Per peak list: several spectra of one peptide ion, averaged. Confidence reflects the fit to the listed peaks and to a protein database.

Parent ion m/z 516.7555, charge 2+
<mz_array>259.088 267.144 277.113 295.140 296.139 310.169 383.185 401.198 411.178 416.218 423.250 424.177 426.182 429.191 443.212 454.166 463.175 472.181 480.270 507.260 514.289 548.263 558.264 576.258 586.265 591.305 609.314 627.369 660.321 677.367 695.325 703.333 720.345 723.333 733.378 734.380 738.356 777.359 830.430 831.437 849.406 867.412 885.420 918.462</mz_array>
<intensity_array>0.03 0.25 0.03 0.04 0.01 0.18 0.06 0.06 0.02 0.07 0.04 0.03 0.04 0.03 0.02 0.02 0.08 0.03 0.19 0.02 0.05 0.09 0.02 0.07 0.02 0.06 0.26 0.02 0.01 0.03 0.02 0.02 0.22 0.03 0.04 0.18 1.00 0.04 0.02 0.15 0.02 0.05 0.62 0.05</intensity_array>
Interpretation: FFEEGIYK (0.99)
PTMs: none
Formula: C51H69N9O14
Calculated monoisotopic mass: 1031.4964 Da
Share of listed intensity explained: 74%
Backbone bonds with an ion: 6 of 7
Residues whose order the peaks leave open: Y7-K8
Annotation: 259.088 [EE internal]; 267.144 [a2]; 277.113 [FE internal]; 295.140 [b2]; 296.139 [b2 M+1]; 310.169 [y2]; 423.250 [y3]; 424.177 [b3]; 429.191 [EEGI internal]; 443.212 [y7++]; 463.175 [FEEG internal]; 480.270 [y4]; 591.305 [y5-H2O]; 609.314 [y5]; 695.325 [a6]; 720.345 [y6-H2O]; 723.333 [b6]; 738.356 [y6]; 867.412 [y7-H2O]; 885.420 [y7]

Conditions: Source species: Zea mays. Fragment ions were generated by CID.